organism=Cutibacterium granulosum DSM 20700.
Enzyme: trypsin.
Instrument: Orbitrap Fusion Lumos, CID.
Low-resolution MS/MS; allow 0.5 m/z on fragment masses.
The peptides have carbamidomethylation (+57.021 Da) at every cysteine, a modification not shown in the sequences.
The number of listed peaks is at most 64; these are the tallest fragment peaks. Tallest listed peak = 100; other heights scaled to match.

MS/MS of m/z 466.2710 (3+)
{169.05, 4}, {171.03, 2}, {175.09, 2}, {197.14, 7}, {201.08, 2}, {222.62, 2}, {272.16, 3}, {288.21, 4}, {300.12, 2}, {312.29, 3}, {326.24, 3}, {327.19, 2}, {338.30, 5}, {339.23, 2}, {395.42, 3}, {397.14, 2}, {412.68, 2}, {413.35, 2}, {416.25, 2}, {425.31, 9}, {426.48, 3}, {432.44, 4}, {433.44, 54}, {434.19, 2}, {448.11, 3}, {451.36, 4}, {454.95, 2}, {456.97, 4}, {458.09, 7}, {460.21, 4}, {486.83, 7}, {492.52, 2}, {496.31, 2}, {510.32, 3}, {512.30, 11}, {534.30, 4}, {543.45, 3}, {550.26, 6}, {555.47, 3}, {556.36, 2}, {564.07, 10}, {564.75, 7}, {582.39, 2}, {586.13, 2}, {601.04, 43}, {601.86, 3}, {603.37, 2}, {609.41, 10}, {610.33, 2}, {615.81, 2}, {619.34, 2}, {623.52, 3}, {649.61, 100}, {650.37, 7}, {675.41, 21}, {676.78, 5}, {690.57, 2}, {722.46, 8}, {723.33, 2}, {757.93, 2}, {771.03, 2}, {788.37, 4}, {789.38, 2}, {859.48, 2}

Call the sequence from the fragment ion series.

The precursor sits at m/z 466.2710 with charge 3+, so the neutral mass is 1395.791 Da.

Series: y; read from: C-terminus; start: water plus a proton (19.018):
y1 175.09: +156.07 = R
y2 288.21: +113.12 = L/I
y3 425.31: +137.10 = H
y4 512.30: +86.99 = S
y5 675.41: +163.11 = Y
y6 788.37: +112.96 = L/I
MH+ - last y ion: 608.43 = an unread stretch

In the b series, reading runs from the N-terminus and begins at a proton (1.007):
b2 197.14: +196.13 = a gap, perhaps P + V
b3 312.29: +115.15 = D
b5 496.31: +184.02 = a gap, perhaps A + L/I, or P + S
b6 609.41: +113.10 = L/I
b7 722.46: +113.05 = L/I

Partial sequence: (196.13 Da)D(184.02 Da)LLYSHLR. Leu and Ile weigh the same, so both are written L.

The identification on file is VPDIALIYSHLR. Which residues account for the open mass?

196.13: VP, 196.121 by calculation
184.02: IA, 184.121 by calculation
The whole peptide comes to 1395.787 Da, against 1395.791 measured.

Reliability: 99%
Labelled peaks:
y1	175.09
b2	197.14
y2	288.21
b3	312.29
y3	425.31
y3 isotope	426.48
y11(3+)	433.44
y7(2+)	451.36
b5	496.31
y4	512.30
y9(2+)	543.45
b10(2+)	555.47
y10(2+)	601.04
b6	609.41
b6 isotope	610.33
y11(2+)	649.61
y5	675.41
b7	722.46
b7 isotope	723.33
y6	788.37
y6 isotope	789.38